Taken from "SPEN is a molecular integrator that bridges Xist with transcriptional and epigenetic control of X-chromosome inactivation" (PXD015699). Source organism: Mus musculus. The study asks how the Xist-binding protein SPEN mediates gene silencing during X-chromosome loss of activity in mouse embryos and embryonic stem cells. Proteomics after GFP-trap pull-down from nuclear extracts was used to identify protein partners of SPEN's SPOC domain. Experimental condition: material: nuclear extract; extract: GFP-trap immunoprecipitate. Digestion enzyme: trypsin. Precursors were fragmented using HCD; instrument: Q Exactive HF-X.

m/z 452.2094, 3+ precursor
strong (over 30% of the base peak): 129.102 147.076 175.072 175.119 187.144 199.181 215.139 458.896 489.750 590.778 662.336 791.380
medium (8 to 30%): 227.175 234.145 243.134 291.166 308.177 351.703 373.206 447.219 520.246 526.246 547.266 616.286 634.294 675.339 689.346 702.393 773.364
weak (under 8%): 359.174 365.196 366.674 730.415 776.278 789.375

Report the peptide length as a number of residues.
Its length is 11 residues.

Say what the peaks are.
ion	m/z
y1+ +R	175.119
y4++ +HFR	308.177
y7++ +SFE	489.750
y8++ +D	547.266
y9++ +S	590.778
y10++ +S	634.294
b2+ +SS	175.072
a2+	147.076

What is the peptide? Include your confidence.
SSSDSFEHFRR, confident

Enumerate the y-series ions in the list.
y1, y4, y7, y8, y9 and y10.